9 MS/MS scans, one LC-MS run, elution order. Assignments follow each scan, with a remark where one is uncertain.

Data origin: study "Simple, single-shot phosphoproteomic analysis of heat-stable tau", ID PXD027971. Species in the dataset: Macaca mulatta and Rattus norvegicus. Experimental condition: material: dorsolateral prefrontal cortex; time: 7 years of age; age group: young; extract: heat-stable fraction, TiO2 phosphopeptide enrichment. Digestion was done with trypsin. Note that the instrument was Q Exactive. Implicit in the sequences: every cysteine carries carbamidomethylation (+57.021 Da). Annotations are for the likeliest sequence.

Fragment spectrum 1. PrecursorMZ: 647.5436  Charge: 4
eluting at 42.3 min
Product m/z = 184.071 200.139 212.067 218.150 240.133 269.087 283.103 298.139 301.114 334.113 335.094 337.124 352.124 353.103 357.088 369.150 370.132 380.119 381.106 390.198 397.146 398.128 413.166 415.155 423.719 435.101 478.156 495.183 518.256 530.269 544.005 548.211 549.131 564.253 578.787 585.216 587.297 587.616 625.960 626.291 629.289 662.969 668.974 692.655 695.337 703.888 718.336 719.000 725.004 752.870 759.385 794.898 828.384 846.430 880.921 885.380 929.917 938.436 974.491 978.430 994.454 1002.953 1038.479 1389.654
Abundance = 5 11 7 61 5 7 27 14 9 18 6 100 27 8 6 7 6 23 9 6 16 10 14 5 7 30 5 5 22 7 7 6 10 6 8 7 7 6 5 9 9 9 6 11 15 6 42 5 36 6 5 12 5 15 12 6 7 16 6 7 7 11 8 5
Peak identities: no assignments
Proposed peptides: no peptide assigned

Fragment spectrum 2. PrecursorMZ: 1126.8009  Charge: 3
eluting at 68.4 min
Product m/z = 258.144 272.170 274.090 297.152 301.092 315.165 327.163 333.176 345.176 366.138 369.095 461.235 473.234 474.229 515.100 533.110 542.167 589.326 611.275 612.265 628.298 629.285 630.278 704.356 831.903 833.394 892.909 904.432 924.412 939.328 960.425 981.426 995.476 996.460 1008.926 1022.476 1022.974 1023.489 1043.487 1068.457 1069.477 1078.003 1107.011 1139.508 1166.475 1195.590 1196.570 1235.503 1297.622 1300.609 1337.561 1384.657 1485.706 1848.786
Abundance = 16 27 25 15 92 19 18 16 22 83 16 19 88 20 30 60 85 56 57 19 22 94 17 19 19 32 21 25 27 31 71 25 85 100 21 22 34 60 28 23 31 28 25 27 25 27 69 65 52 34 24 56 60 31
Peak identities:
y3 +EGK 333.18
y4 +Q 461.24
y5 +K 589.33
y6 +D 704.36
y7 +Q[Deamidated] 833.39
y8 +Y 996.46
y10 +SL 1196.57
y11 +T 1297.62
y12 +S 1384.66
y13 +T 1485.71
y16 +SEM[Oxidation] 1848.79
y18^2 +PV 1022.97
b3 +SEK 345.18
b4 +Q 473.23
b8 939.33
b10 +QV 1166.48
y3-18 315.17
y20-98^2 1107.01
b3-18 327.16
b6-98 629.29
b11-98 1235.50
int. EK 258.14
Proposed peptides:
1. SEKQS[Phospho]SPDQVS[Phospho]PVSEM[Oxidation]TSTSLYQ[Deamidated]DKQEGK as its M+1 isotope, probability 90%

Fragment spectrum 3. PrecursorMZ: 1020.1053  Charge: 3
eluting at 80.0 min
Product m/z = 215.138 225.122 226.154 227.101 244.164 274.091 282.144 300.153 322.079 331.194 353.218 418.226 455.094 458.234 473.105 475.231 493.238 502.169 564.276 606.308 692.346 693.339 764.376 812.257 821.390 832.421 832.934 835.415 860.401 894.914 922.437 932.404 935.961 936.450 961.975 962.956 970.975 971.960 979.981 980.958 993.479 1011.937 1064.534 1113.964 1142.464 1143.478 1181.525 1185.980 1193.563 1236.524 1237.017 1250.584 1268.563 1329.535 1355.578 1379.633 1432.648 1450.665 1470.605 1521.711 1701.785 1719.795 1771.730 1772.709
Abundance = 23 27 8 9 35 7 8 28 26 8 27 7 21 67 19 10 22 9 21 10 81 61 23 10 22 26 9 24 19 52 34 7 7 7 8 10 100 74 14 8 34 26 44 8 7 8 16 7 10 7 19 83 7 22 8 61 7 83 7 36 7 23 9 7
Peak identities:
y4 458.23
y6 +PH 692.35
y7 +E 821.39
y10 +CSL 1181.53
y11 +S 1268.56
y12 +S 1355.58
y13 +D 1470.61
y16 +GED 1771.73
y20^2 1113.96
y21^2 +G 1142.46
y22^2 +S 1185.98
y23^2 +T 1236.52
y25^2 +GE 1329.54
b3 +ELG 300.15
b2-18 225.12
b3-18 282.14
a2 215.14
y23^2+i 1237.02
Proposed peptides:
1. ELGVGETSGPETQGEDDSSCSLEPHPADR as its M+2 isotope, probability 99%

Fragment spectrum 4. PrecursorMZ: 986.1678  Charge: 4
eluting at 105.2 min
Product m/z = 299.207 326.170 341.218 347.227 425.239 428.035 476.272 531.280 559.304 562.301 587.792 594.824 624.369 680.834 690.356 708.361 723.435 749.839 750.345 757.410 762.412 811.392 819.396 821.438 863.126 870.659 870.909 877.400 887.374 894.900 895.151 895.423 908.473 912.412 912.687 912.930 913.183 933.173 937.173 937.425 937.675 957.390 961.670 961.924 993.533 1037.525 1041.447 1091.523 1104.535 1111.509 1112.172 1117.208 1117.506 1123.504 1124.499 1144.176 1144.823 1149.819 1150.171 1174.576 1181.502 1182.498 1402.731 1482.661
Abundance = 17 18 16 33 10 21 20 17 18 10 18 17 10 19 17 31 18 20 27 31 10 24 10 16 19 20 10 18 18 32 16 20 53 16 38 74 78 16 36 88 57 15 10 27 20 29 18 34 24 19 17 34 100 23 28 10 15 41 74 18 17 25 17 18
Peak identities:
y3 +SLK 347.23
y4 +E 476.27
y6 +TM 708.36
y7 +L 821.44
y8 +S 908.47
y9 +E 1037.53
y10 +H 1174.58
y10^2 587.79
y12^2 +GE 680.83
b3 +VAK 299.21
b6 +PDL 624.37
b7 +V 723.44
b10^2 +HQE 559.30
b11^2 +A 594.82
b13 +VD 1402.73
b19^2 1124.50
y6-18 690.36
b14-17^2 757.41
p-98^4 961.67
int. PDL 326.17
int. PDLV 425.24
int. PDLVH 562.30
p-98^4+i 961.92
Proposed peptides:
1. VAKPDLVHQEAVDKEES[Phospho]YES[Phospho]S[Phospho]GEHESLTMESLK, probability 40%
2. VAKPDLVHQEAVDKEES[Phospho]Y[Phospho]ESS[Phospho]GEHESLTMESLK, probability 15%
3. VAKPDLVHQEAVDKEES[Phospho]Y[Phospho]ES[Phospho]SGEHESLTMESLK, probability 15%
4. VAKPDLVHQEAVDKEESY[Phospho]ES[Phospho]S[Phospho]GEHESLTMESLK, probability 15%
5. something unlisted, probability 15%

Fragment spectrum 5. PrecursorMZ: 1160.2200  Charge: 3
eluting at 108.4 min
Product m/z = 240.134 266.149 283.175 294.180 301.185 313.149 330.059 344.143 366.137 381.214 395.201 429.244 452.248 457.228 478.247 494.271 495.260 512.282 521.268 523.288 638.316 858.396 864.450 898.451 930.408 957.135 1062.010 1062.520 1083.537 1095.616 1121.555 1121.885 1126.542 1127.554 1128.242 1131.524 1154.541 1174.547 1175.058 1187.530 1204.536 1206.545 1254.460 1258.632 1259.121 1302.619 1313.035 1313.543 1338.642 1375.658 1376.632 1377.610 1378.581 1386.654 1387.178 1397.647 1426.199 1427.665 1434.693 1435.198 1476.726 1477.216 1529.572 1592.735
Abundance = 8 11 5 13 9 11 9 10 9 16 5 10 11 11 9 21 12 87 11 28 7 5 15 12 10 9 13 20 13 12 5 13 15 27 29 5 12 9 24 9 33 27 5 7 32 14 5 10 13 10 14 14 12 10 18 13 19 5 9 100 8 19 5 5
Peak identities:
y2 +FK 294.18
y3 +S 381.21
y4 +A 452.25
y5 +A 523.29
y6 +D 638.32
y8 +YE 930.41
y10 +PV 1126.54
y13 +PSS 1397.65
y16^2 +ERL 898.45
y19^2 +PTE 1062.01
y21^2 +PQ[Deamidated] 1175.06
y23^2 +PA 1259.12
b3 +AKT 301.19
b4 +Q 429.24
y27-98^2 1426.20
y28-98^2 1476.73
b3-18 283.18
b5-18 512.28
b9-98 864.45
b13-98 1258.63
p-98^3 1127.55
p-17^3 1154.54
int. PPA 266.15
y19^2+i 1062.52
y28-98^2+i 1477.22
Proposed peptides:
1. AKTQTPPAS[Phospho]PAPQ[Deamidated]PTEERLPSSPVYEDAASFK, probability 80%
2. AKTQT[Phospho]PPASPAPQPTEERLPSSPVYEDAASFK as its M+1 isotope, probability 10%
3. something unlisted, probability 10%

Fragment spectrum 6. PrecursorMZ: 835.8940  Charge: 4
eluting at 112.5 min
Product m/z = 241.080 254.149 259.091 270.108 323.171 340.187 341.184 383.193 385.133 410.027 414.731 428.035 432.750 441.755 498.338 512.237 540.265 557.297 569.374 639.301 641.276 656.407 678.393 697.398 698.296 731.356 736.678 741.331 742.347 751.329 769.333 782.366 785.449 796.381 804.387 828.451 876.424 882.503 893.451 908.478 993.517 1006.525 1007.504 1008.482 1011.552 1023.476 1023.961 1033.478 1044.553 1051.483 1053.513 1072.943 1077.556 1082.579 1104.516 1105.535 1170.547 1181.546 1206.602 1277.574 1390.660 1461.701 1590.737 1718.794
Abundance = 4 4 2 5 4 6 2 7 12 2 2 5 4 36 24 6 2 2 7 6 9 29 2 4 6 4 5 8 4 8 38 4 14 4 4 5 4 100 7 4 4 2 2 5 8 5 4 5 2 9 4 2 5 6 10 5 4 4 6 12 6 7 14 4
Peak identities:
y4 498.34
y5 +A 569.37
y6 +S 656.41
y7 +E 785.45
y8 +P 882.50
y8^2 441.76
y9 +E 1011.55
y10 +A 1082.58
y20^2 1044.55
y8-18^2 432.75
b3-98 254.15
b4-98 383.19
b5-98 512.24
b6-98 641.28
b7-98 698.30
b8-98 769.33
int. EE-18 241.08
int. EE 259.09
int. PGD 270.11
int. PEL 340.19
int. PGDD 385.13
int. PELAE 540.27
Proposed peptides:
1. AS[Phospho]LEEEGAPGDDPSGRPATPELAEPESAPILR as its M+2 isotope, probability 95%

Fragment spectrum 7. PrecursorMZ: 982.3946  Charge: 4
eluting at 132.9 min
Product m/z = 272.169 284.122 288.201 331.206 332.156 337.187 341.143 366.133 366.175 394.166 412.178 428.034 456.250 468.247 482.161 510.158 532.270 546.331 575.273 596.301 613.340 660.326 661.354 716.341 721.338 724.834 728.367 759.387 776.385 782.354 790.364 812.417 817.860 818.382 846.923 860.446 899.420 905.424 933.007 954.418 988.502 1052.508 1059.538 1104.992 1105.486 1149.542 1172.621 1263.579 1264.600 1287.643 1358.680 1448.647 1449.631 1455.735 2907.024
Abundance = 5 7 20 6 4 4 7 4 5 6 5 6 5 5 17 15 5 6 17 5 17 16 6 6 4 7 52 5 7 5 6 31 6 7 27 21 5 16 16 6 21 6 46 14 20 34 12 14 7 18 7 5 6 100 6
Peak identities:
y3 +GVR 331.21
y5 +SK 546.33
y6 +D 661.35
y7 +D 776.39
y8 +E 905.42
y9 +F 1052.51
y10 +P 1149.54
y10^2 575.27
y11 +N 1263.58
y14 +GGA 1448.65
y14^2 724.83
y15^2 +N[Deamidated] 782.35
y16^2 +A 817.86
y19^2 +GSE 954.42
y22^2 +PFG 1104.99
y14-17^2 716.34
y22^2+i 1105.49
Proposed peptides:
1. GQPY[Phospho]ATEWSDDESGNPFGGSEAN[Deamidated]GGANPFEDDSKGVR as its M+1 isotope, probability 90%

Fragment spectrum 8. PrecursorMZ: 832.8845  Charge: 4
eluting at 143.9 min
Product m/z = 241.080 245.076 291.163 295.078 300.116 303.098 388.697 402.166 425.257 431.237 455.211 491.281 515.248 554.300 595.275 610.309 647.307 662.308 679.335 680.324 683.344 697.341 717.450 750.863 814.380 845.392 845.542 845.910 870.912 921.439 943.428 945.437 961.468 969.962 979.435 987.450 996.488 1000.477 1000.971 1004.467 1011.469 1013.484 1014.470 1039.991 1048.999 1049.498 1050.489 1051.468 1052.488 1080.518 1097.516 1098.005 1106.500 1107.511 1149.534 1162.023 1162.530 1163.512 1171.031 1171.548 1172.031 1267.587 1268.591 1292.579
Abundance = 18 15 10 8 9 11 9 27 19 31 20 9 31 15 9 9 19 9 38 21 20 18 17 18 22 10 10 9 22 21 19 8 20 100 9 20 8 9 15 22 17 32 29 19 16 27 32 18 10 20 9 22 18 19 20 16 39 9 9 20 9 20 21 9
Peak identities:
y3 +LHR 425.26
y4 +E 554.30
y5 +E 683.34
y6 +M 814.38
y7 +E 943.43
y8 +A 1014.47
y14^2 870.91
y15^2 +T 921.44
y16^2 +P 969.96
y17^2 +S 1013.48
y18^2 +A 1049.00
y19^2 +D 1106.50
y20^2 +E 1171.03
y26^3 1011.47
b6 610.31
b9 +S[Phospho]PI 987.45
y17-18^2 1004.47
y18-18^2 1039.99
y19-18^2 1097.52
y19-17^2 1098.01
y20-18^2 1162.02
y20-17^2 1162.53
y22-17^2 1267.59
b7-98 679.34
int. ED 245.08
int. PIED 455.21
y18^2+i 1049.50
Proposed peptides:
1. TPPSNLS[Phospho]PIEDASPTEELRQAAEMEELHR as its M+1 isotope, probability 75%
2. T[Phospho]PPSNLSPIEDASPTEELRQAAEMEELHR as its M+1 isotope, probability 15%
3. TPPSNLSPIEDAS[Phospho]PTEELRQAAEMEELHR as its M+1 isotope, probability 5%

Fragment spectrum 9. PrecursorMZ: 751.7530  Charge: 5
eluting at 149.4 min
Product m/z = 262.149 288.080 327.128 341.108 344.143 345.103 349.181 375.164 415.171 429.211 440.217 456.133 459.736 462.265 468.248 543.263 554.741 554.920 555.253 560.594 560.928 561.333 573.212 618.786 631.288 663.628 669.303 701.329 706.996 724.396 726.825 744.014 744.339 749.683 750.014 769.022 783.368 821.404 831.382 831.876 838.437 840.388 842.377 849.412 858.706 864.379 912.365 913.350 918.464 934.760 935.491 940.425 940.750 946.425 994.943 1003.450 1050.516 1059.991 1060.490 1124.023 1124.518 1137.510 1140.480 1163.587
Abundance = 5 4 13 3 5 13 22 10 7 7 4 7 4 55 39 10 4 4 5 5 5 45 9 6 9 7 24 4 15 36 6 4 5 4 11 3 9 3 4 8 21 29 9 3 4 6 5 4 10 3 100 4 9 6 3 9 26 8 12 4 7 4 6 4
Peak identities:
y2 +SR 262.15
y3 +S 349.18
y4 +L 462.27
y5 +V 561.33
y6 +Y 724.40
y7 +N 838.44
y8 +P 935.49
y8^2 468.25
y9 +D 1050.52
y31^5 701.33
b4 415.17
b5 +K 543.26
b8 +PSD 842.38
b10^2 +EH 554.74
b11^2 +K 618.79
b13^2 +TD 726.83
b14^2 +L 783.37
b15^2 +N 840.39
b15^3 560.59
b17^2 +PD 946.43
b17^3 631.29
b18^2 +N 1003.45
b19^2 +L 1059.99
b19^3 707.00
b20^2 +Q 1124.02
b20^3 749.68
b24^3 864.38
b26^3 +LD 940.43
y7-17 821.40
y8-17 918.46
y8-17^2 459.74
b15-18^2 831.38
b15-17^2 831.88
b18-17^2 994.94
int. GDD 288.08
int. NPD 327.13
int. DDL 344.14
int. GGDD 345.10
int. PNY 375.16
b15^3+i 560.93
b20^3+i 750.01
b19^2+i 1060.49
b20^2+i 1124.52
Proposed peptides:
1. HGGYKPSDEHKTDLNPDNLQGGDDLDPNYVLSSR as its M+1 isotope, probability 85%
2. something unlisted, probability 15%